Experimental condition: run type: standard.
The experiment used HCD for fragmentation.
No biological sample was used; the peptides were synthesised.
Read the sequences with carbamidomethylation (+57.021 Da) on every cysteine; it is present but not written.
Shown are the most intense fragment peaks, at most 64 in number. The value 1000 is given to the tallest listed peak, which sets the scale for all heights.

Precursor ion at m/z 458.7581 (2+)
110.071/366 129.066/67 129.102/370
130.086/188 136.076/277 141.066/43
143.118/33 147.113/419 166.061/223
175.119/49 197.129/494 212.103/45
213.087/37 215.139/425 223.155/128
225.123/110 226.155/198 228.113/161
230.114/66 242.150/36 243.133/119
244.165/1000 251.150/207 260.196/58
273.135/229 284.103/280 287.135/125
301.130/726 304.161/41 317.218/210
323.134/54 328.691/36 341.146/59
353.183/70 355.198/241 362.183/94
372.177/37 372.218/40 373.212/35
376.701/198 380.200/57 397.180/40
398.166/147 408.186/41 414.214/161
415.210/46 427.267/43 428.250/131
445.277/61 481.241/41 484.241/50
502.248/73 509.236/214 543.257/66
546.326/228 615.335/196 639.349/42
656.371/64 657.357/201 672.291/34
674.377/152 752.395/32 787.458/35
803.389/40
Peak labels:
147.113 y1 +K
260.196 y2 +I
317.218 y3 +G
445.277 y4 +Q
546.326 y5 +T
674.377 y6 +Q
787.458 y7 +L
243.133 b2 +EL
129.102 y1-H2O
130.086 y1-NH3
427.267 y4-H2O
428.250 y4-NH3
656.371 y6-H2O
657.357 y6-NH3
328.691 y6-H2O^2+
225.123 b2-H2O
353.183 b3-H2O
752.395 b7-H2O
215.139 a2
287.135 internal-TQG
Best hit: ELQTQGIK
Reliability: high, 99%
Other possibilities: none close
Modified residues: none | Elemental formula: C39H69N11O14 | Theoretical neutral mass: 915.5025 Da | Matched intensity: 31% | Precursor neutral mass: 915.502 Da